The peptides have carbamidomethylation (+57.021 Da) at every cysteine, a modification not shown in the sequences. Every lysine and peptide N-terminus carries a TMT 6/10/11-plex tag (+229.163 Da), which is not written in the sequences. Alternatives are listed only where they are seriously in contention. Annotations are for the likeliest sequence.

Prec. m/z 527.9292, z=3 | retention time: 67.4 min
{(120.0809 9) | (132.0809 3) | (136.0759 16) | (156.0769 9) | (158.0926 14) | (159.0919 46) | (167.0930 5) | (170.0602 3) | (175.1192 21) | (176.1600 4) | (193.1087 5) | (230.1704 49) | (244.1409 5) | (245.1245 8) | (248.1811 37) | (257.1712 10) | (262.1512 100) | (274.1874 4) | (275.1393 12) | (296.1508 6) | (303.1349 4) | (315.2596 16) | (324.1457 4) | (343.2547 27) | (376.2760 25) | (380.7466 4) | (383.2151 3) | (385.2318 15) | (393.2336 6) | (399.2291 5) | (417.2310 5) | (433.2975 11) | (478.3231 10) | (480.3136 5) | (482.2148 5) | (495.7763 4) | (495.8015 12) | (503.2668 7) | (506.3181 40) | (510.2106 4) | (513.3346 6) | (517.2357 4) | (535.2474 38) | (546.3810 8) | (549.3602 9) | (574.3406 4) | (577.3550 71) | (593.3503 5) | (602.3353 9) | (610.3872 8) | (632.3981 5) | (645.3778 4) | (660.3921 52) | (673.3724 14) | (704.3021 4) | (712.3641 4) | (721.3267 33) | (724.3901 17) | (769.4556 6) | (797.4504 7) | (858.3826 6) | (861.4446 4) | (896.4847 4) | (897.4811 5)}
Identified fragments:
175.1192	y1 +R
262.1512	y2 +S
535.2474	y5 +GTD
721.3267	y6 +W
858.3826	y7 +H
343.2547	b1 +I
506.3181	b2 +Y
577.3550	b3 +A
724.3901	b4 +M[Oxidation]
861.4446	b5 +H
158.0926	y1-NH3
244.1409	y2-H2O
245.1245	y2-NH3
517.2357	y5-H2O
704.3021	y6-NH3
660.3921	b4-CH4SO
797.4504	b5-CH4SO
315.2596	a1
478.3231	a2
549.3602	a3
296.1508	internal-HW-CO
324.1457	internal-HW
482.2148	internal-HWGT
136.0759	imm. Y
159.0919	imm. W
230.1704	cleaved tag
Candidate: IYAM[Oxidation]HWGTDSR
Certainty: 99%
Not ruled out: none
Mods: oxidation on M4; Calculated mass: 1580.7609 Da; Precursor error: +3.1 ppm; Share of listed intensity explained: 68%; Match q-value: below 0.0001; Neutral mass: 1580.766 Da

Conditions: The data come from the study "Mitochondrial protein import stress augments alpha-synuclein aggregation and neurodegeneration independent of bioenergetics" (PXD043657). Material from Mus musculus was analysed. Sample conditions: material: spinal cord, Triton X-100 insoluble fraction; extract: 0.5% Triton X-100 insoluble fraction. Peptides were generated by digestion with trypsin. Acquired on Orbitrap Fusion Lumos.